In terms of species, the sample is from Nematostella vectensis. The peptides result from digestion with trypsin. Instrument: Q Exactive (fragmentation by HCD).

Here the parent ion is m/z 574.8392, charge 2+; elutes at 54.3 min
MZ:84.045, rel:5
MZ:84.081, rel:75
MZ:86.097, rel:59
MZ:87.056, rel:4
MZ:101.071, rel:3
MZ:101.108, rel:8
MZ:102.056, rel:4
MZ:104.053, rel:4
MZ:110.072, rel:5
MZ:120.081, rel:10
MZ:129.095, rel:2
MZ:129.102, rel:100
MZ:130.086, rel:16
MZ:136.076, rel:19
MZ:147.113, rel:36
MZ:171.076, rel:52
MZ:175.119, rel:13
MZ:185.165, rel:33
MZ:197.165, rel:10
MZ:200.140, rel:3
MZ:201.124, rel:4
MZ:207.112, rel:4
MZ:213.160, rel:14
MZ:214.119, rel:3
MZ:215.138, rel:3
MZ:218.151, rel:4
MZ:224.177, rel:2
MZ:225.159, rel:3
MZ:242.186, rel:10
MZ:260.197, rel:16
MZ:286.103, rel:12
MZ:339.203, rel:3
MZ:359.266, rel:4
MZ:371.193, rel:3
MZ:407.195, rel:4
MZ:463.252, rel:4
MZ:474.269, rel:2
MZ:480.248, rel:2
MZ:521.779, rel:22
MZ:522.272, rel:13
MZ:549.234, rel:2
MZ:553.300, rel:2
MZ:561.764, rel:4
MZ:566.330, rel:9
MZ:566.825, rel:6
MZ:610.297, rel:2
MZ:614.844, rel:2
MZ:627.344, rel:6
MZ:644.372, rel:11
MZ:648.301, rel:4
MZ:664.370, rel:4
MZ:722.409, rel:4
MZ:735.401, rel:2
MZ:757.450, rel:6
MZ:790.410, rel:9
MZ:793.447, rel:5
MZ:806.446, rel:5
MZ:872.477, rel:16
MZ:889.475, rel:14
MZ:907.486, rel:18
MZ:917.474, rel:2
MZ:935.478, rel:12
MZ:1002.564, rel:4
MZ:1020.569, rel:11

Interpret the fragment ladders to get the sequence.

The precursor m/z of 574.8392 at charge 2+ translates to a neutral mass of 1147.664 Da.

y ions read from the C-terminal end; the starting point is water plus a proton (19.018):
y1 147.113: +128.095 = K
y2 260.197: +113.084 = L/I
y3 359.266: +99.069 = V
y? 722.409: +363.143 = an unassigned stretch
y? 793.447: +71.038 = A
y? 907.486: +114.039 = N
y? 1020.569: +113.083 = L/I
What remains between the final y ion and the whole peptide (MH+)? 128.10 = K

The b series is read from the N-terminus and starts from a proton (1.007):
b2 242.186: +241.179 = a mass that would fit K + L/I
b? 627.344: +385.158 = an unassigned stretch
b? 790.410: +163.066 = Y
b? 889.475: +99.065 = V
b? 1002.564: +113.089 = L/I
Last b ion to whole peptide (MH+, less water): 128.10 = K

Between the cleavages of b 627.344 and y 722.409, by the precursor mass: 200.07 = a mass that would fit A + E

Result: KLNA<200.07>YVLK, incomplete where a mass is shown. L is written for L/I.

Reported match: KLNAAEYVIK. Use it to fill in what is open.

- AE: calculated 200.080, observed 200.07
Peptide mass: 1147.660 Da (calculated).

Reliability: firm
Explained peaks: 84.045 (Imm-E-18) | 84.081 (Imm-K-17) | 86.097 (Imm-L/I) | 87.056 (Imm-N) | 101.108 (a1) | 102.056 (Imm-E) | 129.102 (y1-18) | 130.086 (y1-17) | 136.076 (Imm-Y) | 147.113 (y1) | 224.177 (b2-18) | 225.159 (b2-17) | 242.186 (b2) | 260.197 (y2) | 339.203 (b3-17) | 359.266 (y3) | 566.330 (precursor-17^2) | 627.344 (b6) | 722.409 (y6) | 790.410 (b7) | 793.447 (y7) | 889.475 (b8) | 907.486 (y8) | 1002.564 (b9) | 1020.569 (y9)